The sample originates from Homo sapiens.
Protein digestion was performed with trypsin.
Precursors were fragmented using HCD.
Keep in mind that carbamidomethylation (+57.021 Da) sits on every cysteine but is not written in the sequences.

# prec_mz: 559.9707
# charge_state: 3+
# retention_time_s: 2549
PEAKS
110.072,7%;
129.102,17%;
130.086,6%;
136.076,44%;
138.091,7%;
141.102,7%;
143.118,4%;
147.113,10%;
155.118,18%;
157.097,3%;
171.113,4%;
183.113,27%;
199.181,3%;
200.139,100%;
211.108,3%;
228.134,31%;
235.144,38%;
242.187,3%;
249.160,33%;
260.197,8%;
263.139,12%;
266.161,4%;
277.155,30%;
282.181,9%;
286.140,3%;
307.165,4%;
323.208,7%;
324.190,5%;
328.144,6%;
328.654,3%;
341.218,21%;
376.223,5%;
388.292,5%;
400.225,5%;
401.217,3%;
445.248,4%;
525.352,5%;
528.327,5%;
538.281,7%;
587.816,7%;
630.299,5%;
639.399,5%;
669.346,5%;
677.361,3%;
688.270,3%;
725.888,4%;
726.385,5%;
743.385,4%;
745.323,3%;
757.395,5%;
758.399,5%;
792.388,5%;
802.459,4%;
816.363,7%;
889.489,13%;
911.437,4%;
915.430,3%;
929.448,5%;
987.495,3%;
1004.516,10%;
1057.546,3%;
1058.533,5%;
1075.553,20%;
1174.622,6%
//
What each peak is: 147.113 (y1 +K), 260.197 (y2 +I), 388.292 (y3 +K), 525.352 (y4 +H), 639.399 (y5 +N), 802.459 (y6 +Y), 889.489 (y7 +S), 445.248 (y7++), 1004.516 (y8 +D), 1075.553 (y9 +A), 538.281 (y9++), 1174.622 (y10 +V), 587.816 (y10++), 669.346 (y11++ +Y), 725.888 (y12++ +L), 228.134 (b2 +NL), 341.218 (b3 +L), 129.102 (y1-H2O), 130.086 (y1-NH3), 242.187 (y2-H2O), 987.495 (y8-NH3), 1057.546 (y9-H2O), 1058.533 (y9-NH3), 211.108 (b2-NH3), 323.208 (b3-H2O), 324.190 (b3-NH3), 757.395 (b13-H2O++), 200.139 (a2), 143.118 (internal VA-CO), 171.113 (internal VA), 235.144 (internal YV-CO), 249.160 (internal LY-CO), 263.139 (internal YV), 266.161 (internal HK), 277.155 (internal LY), 286.140 (internal VAD), 376.223 (internal LYV), 110.072 (H immonium), 136.076 (Y immonium), 726.385 (y12++ isotope)
Suggested sequence: NLLYVADSYNHKIK (almost certain)
PTMs: none
Calculated mass: 1676.8886 Da
Precursor error: +1.0 ppm
Bonds covered: 12 of 13
Organism: Homo sapiens
Observed mass: 1676.890 Da
Order taken from the database: N1-L2